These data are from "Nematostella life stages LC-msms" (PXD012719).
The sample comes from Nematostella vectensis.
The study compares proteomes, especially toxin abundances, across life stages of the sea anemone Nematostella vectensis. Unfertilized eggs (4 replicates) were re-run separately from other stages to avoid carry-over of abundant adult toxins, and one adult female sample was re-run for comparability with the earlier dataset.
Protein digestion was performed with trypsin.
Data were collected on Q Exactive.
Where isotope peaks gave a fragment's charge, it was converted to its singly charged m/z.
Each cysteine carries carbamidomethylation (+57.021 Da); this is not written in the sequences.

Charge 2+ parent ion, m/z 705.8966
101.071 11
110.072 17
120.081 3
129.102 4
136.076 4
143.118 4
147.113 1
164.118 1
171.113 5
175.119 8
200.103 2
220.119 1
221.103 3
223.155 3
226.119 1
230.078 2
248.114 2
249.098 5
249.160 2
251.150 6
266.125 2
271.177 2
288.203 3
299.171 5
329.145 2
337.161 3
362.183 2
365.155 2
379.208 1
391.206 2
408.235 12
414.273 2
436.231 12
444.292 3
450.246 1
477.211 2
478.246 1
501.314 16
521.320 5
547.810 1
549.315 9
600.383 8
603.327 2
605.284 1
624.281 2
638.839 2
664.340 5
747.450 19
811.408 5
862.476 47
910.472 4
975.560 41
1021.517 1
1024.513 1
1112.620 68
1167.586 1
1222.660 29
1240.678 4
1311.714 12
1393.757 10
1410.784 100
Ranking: {"VAQHLDFVGGVLR": 0.99}
Calculated mass: 1409.7779 Da
Matched intensity: 89%
Backbone bonds with an ion: 12 of 12
Species: Nematostella vectensis
Precursor neutral mass: 1409.779 Da
Assignments:
101.071 11 imm Q
110.072 17 imm H
120.081 3 imm F
129.102 4 n/a
136.076 4 n/a
143.118 4 a2
147.113 1 n/a
164.118 1 n/a
171.113 5 b2
175.119 8 y1
200.103 2 int(AQ)
220.119 1 n/a
221.103 3 n/a
223.155 3 int(HL-28)
226.119 1 n/a
230.078 2 n/a
248.114 2 n/a
249.098 5 n/a
249.160 2 n/a
251.150 6 int(HL)
266.125 2 int(QH)
271.177 2 a3
288.203 3 y2
299.171 5 b3
329.145 2 n/a
337.161 3 int(AQH)
362.183 2 n/a
365.155 2 n/a
379.208 1 int(QHL)
391.206 2 n/a
408.235 12 a4
414.273 2 n/a
436.231 12 b4
444.292 3 y4
450.246 1 int(AQHL)
477.211 2 n/a
478.246 1 n/a
501.314 16 y5
521.320 5 a5
547.810 1 y10-18^2+
549.315 9 b5
600.383 8 y6
603.327 2 n/a
605.284 1 n/a
624.281 2 n/a
638.839 2 n/a
664.340 5 b6
747.450 19 y7
811.408 5 b7
862.476 47 y8
910.472 4 b8
975.560 41 y9
1021.517 1 n/a
1024.513 1 b10
1112.620 68 y10
1167.586 1 n/a
1222.660 29 y11-18
1240.678 4 y11
1311.714 12 y12
1393.757 10 n/a
1410.784 100 p